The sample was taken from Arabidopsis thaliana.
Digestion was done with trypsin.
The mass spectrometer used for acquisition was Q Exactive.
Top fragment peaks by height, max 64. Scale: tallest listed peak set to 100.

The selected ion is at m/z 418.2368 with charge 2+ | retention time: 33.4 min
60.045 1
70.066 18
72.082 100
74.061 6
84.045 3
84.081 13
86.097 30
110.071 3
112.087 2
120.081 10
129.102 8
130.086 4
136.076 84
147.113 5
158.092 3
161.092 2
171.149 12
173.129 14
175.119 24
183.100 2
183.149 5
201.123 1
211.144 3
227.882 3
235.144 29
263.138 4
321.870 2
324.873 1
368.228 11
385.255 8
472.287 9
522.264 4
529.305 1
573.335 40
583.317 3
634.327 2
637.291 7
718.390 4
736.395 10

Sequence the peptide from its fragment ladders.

Precursor (2+) at m/z 418.2368: neutral mass 834.459 Da.

We read the y series from the C-terminus, starting from water plus a proton (19.018):
y1 175.119: +156.101 = R
y3 385.255: +210.136 = a gap that may be L/I + P (this step gives no order)
y4 472.287: +87.032 = S
y5 573.335: +101.048 = T
y6 736.395: +163.060 = Y
Subtract the last y ion from the whole peptide (MH+): 99.07 = V

Result: VYTS[210.136 Da]R, incomplete where a mass is shown.

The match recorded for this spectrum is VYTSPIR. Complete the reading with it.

Gap 210.136 -> PI (210.137)
Whole peptide: calculated 834.460 Da, measured 834.459.

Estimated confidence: 0.99
Assigned peaks:
60.045,immonium S
70.066,immonium P
72.082,immonium V
74.061,immonium T
86.097,immonium L/I
112.087,immonium R-NH3
136.076,immonium Y
158.092,y1-NH3
175.119,y1
183.149,int. PI-CO
211.144,int. PI
235.144,a2
263.138,b2
368.228,y3-NH3
385.255,y3
472.287,y4
573.335,y5
718.390,y6-H2O
736.395,y6